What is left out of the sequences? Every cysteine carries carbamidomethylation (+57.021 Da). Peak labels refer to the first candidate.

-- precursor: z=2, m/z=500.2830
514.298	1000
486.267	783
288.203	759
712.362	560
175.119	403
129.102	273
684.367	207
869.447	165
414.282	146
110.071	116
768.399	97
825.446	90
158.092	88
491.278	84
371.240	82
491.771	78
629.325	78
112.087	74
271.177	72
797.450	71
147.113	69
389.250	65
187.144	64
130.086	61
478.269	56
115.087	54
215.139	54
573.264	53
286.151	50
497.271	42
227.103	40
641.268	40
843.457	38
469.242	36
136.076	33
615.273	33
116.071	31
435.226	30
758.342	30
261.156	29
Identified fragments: 112.087 (imm(R-NH3)) | 158.092 (y1-NH3) | 175.119 (y1) | 187.144 (a2) | 215.139 (b2) | 227.103 (internal PE) | 271.177 (y2-NH3) | 288.203 (y2) | 371.240 (b3) | 435.226 (y7-NH3++) | 469.242 (b4-NH3) | 486.267 (b4) | 491.278 (precursor-H2O++) | 491.771 (precursor-NH3++) | 497.271 (y4-NH3) | 514.298 (y4) | 629.325 (y5) | 684.367 (a6) | 712.362 (b6) | 768.399 (y6-NH3) | 797.450 (a7) | 825.446 (b7) | 869.447 (y7-NH3)
Putative peptide: LTRDPELR
Chance of being right: 98%
PTMs: none; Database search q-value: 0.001; Residues the ladder does not order: L1-T2, P5-E6

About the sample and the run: Protease for the digest: trypsin. Precursors were fragmented using HCD; instrument: Orbitrap Exploris 480.